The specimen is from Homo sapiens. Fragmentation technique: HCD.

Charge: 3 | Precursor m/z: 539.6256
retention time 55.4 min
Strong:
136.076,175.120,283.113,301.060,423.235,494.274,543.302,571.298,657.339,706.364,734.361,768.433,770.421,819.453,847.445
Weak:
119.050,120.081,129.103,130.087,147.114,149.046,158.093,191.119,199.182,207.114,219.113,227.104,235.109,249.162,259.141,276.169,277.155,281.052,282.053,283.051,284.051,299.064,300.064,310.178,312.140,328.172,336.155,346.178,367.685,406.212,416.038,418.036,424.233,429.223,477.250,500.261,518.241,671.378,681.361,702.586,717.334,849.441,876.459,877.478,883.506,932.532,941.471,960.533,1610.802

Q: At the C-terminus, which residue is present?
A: R (arginine).

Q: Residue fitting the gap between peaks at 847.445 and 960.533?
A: The gap comes to 113.088. The residue that fits is leucine or isoleucine (L/I), residue mass 113.084.

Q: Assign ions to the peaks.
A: 175.120 y1, 276.169 y2, 423.235 y3, 494.274 y4, 657.339 y5, 770.421 y6, 883.506 y7, 328.172 b3, 429.223 b4, 500.261 b5, 571.298 b6, 734.361 b7, 367.685 b7++, 847.445 b8, 424.233 b8++, 960.533 b9, 158.093 y1-NH3, 259.141 y2-NH3, 406.212 y3-NH3, 477.250 y4-NH3, 717.334 b7-NH3, 543.302 a6, 706.364 a7, 819.453 a8, 932.532 a9, 191.119 internal AF-CO, 207.114 internal AY-CO, 219.113 internal AF, 235.109 internal AY, 249.162 internal YL-CO, 277.155 internal YL, 120.081 Imm-F, 136.076 Imm-Y

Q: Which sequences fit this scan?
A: RGNTAAYLLYAFTR
How sure: 0.99